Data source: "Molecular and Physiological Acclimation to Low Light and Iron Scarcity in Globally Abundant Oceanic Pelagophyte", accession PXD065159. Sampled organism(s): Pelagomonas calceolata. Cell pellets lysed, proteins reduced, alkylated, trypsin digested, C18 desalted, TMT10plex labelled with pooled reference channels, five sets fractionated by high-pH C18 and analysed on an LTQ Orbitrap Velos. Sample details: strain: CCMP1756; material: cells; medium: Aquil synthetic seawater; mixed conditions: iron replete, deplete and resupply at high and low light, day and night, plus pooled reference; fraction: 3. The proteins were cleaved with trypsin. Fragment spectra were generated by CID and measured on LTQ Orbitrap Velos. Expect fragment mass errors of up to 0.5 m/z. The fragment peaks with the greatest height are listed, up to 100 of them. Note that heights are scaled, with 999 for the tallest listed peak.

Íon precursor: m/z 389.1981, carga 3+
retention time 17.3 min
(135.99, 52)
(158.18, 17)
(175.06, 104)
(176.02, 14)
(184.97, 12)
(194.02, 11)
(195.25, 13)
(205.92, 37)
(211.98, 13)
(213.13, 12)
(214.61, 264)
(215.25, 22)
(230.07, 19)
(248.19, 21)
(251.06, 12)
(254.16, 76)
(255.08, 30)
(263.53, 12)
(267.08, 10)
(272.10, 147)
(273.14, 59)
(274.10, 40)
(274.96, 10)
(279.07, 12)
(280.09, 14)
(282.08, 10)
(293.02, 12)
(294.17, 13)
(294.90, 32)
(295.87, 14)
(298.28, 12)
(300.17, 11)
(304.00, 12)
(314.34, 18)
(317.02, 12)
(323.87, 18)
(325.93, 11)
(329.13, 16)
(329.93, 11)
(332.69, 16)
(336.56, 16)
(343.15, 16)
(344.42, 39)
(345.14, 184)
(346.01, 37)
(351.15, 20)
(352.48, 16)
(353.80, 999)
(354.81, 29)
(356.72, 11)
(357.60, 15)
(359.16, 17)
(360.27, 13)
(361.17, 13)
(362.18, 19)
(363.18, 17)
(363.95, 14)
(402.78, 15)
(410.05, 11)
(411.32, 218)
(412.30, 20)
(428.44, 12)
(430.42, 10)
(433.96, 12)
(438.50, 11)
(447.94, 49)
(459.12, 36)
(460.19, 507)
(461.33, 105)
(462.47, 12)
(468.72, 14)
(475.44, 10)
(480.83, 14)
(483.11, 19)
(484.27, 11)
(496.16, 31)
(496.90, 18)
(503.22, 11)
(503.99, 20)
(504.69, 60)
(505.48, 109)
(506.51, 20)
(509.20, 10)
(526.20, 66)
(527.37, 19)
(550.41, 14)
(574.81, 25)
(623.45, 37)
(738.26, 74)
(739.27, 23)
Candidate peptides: {"[TMT6plex]-DDYDRPR": "99%"}
Monoisotopic mass: 1164.5726 Da
Precursor mass error: -0.1 ppm
Cleavages seen: 5 of 6
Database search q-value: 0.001
Order not fixed by the main ion series: Y3-D4
Peak annotations:
mz,ion
353.80,y5++
460.19,b2+
214.61,y3++
411.32,y6++
345.14,b1+
272.10,y2+
461.33,b2+ 13C
175.06,y1+
254.16,y2-H2O+
738.26,b4+
526.20,y4-NH3+
135.99,immonium Y
496.16,b6++
739.27,b4+ 13C
527.37,y4-NH3+ 13C